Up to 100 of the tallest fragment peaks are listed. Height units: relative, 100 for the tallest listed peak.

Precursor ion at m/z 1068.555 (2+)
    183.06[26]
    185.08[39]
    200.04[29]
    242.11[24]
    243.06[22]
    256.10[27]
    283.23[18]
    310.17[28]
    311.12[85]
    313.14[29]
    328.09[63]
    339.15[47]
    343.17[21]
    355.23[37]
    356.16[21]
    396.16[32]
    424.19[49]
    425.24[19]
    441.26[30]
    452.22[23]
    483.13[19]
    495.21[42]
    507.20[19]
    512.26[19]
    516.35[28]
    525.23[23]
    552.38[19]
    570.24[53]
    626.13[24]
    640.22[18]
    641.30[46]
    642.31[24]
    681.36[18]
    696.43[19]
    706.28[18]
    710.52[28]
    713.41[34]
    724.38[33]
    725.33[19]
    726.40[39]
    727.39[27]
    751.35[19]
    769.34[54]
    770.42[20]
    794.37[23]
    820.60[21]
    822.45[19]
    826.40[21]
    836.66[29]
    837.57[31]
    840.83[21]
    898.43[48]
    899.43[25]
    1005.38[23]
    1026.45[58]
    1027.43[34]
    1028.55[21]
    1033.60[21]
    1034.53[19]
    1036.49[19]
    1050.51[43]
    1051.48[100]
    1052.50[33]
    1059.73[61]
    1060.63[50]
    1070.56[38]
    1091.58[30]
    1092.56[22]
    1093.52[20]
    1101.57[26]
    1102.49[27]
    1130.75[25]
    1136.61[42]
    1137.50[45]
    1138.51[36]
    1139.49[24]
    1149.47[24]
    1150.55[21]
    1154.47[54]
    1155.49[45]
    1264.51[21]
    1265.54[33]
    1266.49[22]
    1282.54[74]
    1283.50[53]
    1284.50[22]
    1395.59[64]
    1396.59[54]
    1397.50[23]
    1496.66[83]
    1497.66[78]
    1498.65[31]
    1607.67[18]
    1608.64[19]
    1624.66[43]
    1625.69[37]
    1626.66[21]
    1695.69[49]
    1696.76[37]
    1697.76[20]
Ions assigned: y_1 +R(+10) = 185.08; y_3 +GL = 355.23; y_4 +Q = 483.13; y_5 +S = 570.24; y_6 +A = 641.30; y_7 +Q = 769.34; y_8 +E = 898.43; y_9 +Q = 1026.45; y_10 +Q = 1154.47; y_11 +Q = 1282.54; y_12 +L = 1395.59; y_13 +T = 1496.66; y_14 +Q = 1624.66; y_15 +A = 1695.69; b_2 +QA = 200.04; b_3 +Q = 328.09; b_4 +L = 441.26; b_5 +A = 512.26; b_6 +Q = 640.22; y_7-H2O = 751.35; y_11-H2O = 1264.51; y_14-NH3 = 1607.67; b_2-NH3 = 183.06; b_3-H2O = 310.17; b_3-NH3 = 311.12; b_4-NH3 = 424.19; b_5-NH3 = 495.21; b_7-NH3 = 724.38; a_8 = 826.40; precursor-H2O++ = 1059.73; b_4-NH3 M+1 = 425.24; y_6 M+1 = 642.31; b_7-NH3 M+1 = 725.33; y_7 M+1 = 770.42; y_8 M+1 = 899.43; y_9 M+1 = 1027.43; y_10 M+1 = 1155.49; y_11 M+1 = 1283.50; y_12 M+1 = 1396.59; y_13 M+1 = 1497.66; y_14-NH3 M+1 = 1608.64; y_14 M+1 = 1625.69; y_15 M+1 = 1696.76
Possible identities: {"QAQLAQTLQQQEQASQGLR(+10)": 0.99}
Calculated monoisotopic mass: 2135.0959 Da | Protein match: Nuclear mitotic apparatus protein 1 (NUMA1, Q14980) | Residues: 532-550 | Species: Homo sapiens

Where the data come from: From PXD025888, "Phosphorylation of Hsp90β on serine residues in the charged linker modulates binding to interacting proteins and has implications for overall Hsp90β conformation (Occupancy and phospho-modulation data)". Sample: Homo sapiens. Instrument | Orbitrap Fusion. Low-resolution MS/MS; allow 0.5 m/z on fragment masses.